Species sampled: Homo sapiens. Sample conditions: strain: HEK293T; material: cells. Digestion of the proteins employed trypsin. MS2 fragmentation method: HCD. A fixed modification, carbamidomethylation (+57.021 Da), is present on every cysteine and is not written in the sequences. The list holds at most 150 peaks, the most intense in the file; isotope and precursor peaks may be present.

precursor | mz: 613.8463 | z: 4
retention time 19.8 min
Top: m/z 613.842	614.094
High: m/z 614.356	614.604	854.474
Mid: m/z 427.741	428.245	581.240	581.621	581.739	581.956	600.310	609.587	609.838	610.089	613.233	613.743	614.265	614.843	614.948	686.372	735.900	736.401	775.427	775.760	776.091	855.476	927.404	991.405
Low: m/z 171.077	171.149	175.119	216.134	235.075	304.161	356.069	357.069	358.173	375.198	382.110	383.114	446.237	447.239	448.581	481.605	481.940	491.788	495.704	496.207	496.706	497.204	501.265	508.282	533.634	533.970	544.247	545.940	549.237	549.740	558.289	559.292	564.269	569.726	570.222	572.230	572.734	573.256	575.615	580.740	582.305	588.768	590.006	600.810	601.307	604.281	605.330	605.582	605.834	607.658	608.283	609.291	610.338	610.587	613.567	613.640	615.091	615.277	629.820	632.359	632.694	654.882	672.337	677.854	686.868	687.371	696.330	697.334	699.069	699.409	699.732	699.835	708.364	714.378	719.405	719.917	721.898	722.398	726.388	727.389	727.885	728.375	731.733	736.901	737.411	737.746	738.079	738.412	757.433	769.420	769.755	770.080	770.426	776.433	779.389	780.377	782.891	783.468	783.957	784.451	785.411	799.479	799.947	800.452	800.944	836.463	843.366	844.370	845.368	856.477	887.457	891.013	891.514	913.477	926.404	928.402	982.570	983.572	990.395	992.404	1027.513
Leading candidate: KNDGSAVSKKENIVKPAKGPQEK (very high, 99%)
Chemical formula: C105H182N32O35; Calculated mass: 2451.3445 Da; Mass error: +4.7 ppm; Matched intensity: 48%; Bonds covered: 15 of 22
Peak annotations:
b3-NH3(2+): 171.077
int(SK): 216.134
b3: 358.173
y8(2+): 427.741
y8(2+) M+1: 428.245
y9(2+): 491.788
y4: 501.265
b10(2+): 508.282
b15(3+): 533.634
b15(3+) M+1: 533.970
y5: 558.289
y5 M+1: 559.292
b6: 573.256
precursor-NH3(4+): 609.587
precursor-NH3(4+) M+1: 609.838
precursor-NH3(4+) M+2: 610.089
precursor-NH3(4+) M+3: 610.338
precursor(4+): 613.842
precursor(4+) M+1: 614.094
b12(2+): 629.820
b18(3+): 632.359
b18(3+) M+1: 632.694
y12(2+): 654.882
b7: 672.337
b13-NH3(2+): 677.854
y6: 686.372
y6 M+1: 687.371
y20(3+): 699.069
y20(3+) M+1: 699.409
y13(2+): 719.405
b14-NH3(2+): 727.389
b14-NH3(2+) M+1: 727.885
b14(2+): 735.900
b14(2+) M+1: 736.401
b14(2+) M+2: 736.901
y7: 757.433
b22(3+): 769.420
b22(3+) M+1: 769.755
y22(3+): 775.427
y22(3+) M+1: 775.760
y22(3+) M+2: 776.091
y14(2+): 783.468
b15(2+): 799.947
b15(2+) M+1: 800.452
y8-H2O: 836.463
y8: 854.474
y8 M+1: 855.476
y8 M+2: 856.477
b9: 887.457
y16(2+): 891.013
y16(2+) M+1: 891.514
y9: 982.570
y9 M+1: 983.572